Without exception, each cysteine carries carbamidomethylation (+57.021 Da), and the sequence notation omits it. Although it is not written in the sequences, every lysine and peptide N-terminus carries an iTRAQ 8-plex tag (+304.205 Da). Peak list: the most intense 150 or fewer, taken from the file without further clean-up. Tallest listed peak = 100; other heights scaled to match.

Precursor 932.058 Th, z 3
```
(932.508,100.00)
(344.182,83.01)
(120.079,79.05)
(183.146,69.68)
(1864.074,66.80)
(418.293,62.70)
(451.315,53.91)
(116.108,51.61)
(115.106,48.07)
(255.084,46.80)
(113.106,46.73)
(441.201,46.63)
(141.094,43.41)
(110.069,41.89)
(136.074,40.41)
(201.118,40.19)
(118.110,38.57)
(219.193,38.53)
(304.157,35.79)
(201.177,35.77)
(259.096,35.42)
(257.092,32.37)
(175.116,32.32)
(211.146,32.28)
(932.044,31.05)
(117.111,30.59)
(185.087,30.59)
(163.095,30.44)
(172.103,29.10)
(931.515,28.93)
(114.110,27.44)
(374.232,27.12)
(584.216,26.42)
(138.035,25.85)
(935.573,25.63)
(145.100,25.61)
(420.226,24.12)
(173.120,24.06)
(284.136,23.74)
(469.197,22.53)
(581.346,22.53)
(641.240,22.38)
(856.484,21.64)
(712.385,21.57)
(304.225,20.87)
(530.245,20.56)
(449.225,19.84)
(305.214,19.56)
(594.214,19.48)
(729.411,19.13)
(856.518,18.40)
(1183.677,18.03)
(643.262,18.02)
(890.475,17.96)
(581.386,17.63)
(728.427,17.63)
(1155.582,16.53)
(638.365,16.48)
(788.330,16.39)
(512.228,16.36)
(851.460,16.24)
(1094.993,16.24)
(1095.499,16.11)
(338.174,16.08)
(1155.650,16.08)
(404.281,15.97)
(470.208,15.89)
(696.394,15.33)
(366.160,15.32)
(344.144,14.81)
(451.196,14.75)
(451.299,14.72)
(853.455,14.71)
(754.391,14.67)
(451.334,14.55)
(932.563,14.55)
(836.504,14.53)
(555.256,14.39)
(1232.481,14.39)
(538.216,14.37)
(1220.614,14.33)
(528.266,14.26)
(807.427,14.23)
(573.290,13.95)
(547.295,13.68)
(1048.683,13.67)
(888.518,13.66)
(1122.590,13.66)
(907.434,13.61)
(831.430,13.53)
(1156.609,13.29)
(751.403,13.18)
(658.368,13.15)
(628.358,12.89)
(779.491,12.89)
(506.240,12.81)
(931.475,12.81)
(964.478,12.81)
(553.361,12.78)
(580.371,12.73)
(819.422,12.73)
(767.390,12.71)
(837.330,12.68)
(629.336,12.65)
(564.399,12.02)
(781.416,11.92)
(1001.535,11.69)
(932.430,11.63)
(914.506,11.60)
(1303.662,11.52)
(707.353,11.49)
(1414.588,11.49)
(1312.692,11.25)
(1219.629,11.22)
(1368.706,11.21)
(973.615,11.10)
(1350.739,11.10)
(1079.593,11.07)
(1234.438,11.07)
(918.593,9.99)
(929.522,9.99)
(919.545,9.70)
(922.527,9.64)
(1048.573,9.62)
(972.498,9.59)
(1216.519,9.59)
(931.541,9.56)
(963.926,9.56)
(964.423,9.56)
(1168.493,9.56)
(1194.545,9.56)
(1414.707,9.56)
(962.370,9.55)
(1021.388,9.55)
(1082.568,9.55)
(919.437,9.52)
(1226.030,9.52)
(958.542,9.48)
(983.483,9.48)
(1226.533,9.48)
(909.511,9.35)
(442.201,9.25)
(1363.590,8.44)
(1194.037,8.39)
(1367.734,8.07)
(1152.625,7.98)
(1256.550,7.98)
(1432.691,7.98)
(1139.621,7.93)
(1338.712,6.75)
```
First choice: LYFQTM[+15.9949]DPDHEDNFDFDPLD
ID confidence: low, 40%
Close rivals: another sequence or form - low, 60%
Measured neutral mass: 2793.152 Da
Identified fragments:
  344.182 y3
  418.293 b1
  116.108 reporter
  115.106 reporter
  113.106 reporter
  441.201 y4-H2O
  110.069 immonium H
  136.074 immonium Y
  118.110 reporter
  117.111 reporter
  114.110 reporter
  856.484 b4
  305.214 tag ion
  728.427 b3
  788.330 y13²⁺
  1094.993 b15²⁺
  1095.499 b15²⁺+i
  553.361 a2
  837.330 y14-NH3²⁺
  963.926 b13²⁺
  964.423 b13²⁺+i
  1168.493 b16²⁺
  1226.030 b17²⁺
  1226.533 b17²⁺+i
  442.201 y4-H2O+i

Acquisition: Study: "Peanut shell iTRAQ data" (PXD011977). Source species: Arachis hypogaea. Recorded for this sample: run type: fraction series; material: shell; extract: high-pH reversed-phase peptide fraction; itraq channels: mixed treatment conditions. The protease here was trypsin. Data were collected on TripleTOF 5600.